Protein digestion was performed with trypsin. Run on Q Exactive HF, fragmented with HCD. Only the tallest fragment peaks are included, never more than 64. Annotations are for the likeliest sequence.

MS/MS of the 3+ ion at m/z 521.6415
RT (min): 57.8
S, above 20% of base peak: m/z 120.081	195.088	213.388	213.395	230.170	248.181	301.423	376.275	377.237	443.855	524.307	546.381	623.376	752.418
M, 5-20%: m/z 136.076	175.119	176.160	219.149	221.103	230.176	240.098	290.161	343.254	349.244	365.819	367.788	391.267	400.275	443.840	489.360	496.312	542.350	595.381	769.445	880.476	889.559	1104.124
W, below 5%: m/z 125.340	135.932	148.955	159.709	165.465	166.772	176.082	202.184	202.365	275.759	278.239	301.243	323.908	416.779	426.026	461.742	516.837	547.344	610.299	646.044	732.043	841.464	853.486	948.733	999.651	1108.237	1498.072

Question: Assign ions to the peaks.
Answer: intact tag at 230.17 | y3 at 546.38 | b2 at 524.31 | y1 at 376.28 | b1 at 377.24 | imm. F at 120.08 | b4 at 752.42 | b3 at 623.38 | internal HG at 195.09 | y2 at 489.36 | b5 at 880.48 | a2 at 496.31 | a3 at 595.38 | a1 at 349.24

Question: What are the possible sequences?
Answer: [+229.1629]-FFVEQHGLK[+229.1629]
Reliability: 99%
Runners-up: none in contention

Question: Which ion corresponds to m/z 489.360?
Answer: Ion y2 is the peak at m/z 489.360: the last 2 residues (LK), charge 1+.

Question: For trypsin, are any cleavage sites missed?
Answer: There are none.

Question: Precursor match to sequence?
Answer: The calculated m/z is 521.6414, so the error is +0.3 ppm.